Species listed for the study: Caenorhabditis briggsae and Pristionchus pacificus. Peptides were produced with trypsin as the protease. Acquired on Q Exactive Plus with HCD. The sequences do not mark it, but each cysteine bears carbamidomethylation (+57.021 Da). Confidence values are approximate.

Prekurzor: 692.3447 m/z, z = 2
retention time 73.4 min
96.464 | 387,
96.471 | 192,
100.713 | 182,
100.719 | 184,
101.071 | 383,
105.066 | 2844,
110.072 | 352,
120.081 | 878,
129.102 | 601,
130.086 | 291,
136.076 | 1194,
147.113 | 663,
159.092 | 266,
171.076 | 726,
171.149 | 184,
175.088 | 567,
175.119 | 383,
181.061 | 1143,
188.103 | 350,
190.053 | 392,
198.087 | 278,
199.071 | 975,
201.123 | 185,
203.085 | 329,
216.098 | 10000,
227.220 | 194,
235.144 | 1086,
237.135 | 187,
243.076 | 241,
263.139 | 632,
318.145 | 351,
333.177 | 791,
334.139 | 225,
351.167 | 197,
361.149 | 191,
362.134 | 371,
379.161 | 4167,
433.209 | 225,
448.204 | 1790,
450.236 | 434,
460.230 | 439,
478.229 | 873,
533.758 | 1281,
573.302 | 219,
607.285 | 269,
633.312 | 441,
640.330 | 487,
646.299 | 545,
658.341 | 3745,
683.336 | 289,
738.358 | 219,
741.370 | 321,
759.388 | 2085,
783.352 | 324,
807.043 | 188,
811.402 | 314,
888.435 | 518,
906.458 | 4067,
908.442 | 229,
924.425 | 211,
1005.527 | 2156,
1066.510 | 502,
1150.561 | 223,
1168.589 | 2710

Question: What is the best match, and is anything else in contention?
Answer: SQYVFTPLDGEK
Probability: 0.99
Could also be: nothing close

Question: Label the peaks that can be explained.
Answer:
* 101.07 = imm Q
* 120.08 = imm F
* 129.10 = y1-H2O
* 130.09 = y1-NH3
* 136.08 = imm Y
* 147.11 = y1
* 188.10 = a2
* 198.09 = b2-H2O
* 199.07 = b2-NH3
* 216.10 = b2
* 235.14 = internal YV-CO
* 263.14 = internal YV
* 333.18 = y3
* 351.17 = a3
* 361.15 = b3-H2O
* 362.13 = b3-NH3
* 379.16 = b3
* 448.20 = y4
* 450.24 = a4
* 478.23 = b4
* 607.29 = b5-H2O
* 640.33 = y6-H2O
* 658.34 = y6
* 683.34 = parent-H2O(2+)
* 759.39 = y7
* 906.46 = y8
* 1005.53 = y9
* 1168.59 = y10

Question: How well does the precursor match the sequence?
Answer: The calculated m/z equals 692.3432; accordingly, the error equals +2.2 ppm.